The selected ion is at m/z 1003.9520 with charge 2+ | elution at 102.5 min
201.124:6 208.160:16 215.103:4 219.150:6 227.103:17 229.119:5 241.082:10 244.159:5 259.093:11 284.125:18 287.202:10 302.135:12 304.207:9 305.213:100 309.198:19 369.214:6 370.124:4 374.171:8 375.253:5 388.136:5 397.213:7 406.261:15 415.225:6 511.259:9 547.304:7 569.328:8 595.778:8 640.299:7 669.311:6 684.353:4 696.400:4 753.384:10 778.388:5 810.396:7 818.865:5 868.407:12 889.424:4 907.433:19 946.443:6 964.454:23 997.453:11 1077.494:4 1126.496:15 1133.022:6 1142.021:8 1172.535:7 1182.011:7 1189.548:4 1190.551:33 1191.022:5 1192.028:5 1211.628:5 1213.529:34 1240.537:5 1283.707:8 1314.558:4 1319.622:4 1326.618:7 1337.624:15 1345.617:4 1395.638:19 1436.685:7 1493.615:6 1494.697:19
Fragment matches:
* 309.198 = y2 +QR(+6)
* 511.259 = y4 +SD
* 640.299 = y5 +E
* 753.384 = y6 +L
* 868.407 = y7 +D
* 997.453 = y8 +E
* 1126.496 = y9 +E
* 1213.529 = y10 +S
* 1326.618 = y11 +L
* 1493.615 = y12 +S(ph)
* 215.103 = b2 +VD
* 302.135 = b3 +S
* 415.225 = b4 +L
* 1395.638 = y12-H3PO4
* 1494.697 = y13-H3PO4
* 284.125 = b3-H2O
* 397.213 = b4-H2O
* 696.400 = b7-H3PO4
Candidate: VDSLVS(ph)LSEEDLESDQR(+6)
Estimated probability: 0.99
Modified residues: phosphorylation on S6 and a heavy SILAC label on R17 | Molecular formula: C72[13C]6H130N21O38P | Calculated monoisotopic mass: 2005.8825 Da | Precursor error: +3.5 ppm | Explained intensity: 32% | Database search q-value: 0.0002 | Protein: A-kinase anchor protein 13 (AKAP13, Q12802) | Position in protein: 1640-1656 | Residues the ladder does not order: V1-D2, S14-D15, Q16-R17

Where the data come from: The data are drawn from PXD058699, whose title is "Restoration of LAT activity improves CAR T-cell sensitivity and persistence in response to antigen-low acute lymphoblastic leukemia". Derived from Homo sapiens. Sample conditions: strain: Jurkat (CD22BBz CAR clone) co-incubated with NALM6; material: cells; time: 15 min co-incubation; extract: phosphopeptides (TiO2 and Fe-NTA enrichment); fraction: high pH fraction 11. Proteins were digested with trypsin. Fragmentation by HCD; spectra measured on Q Exactive HF-X.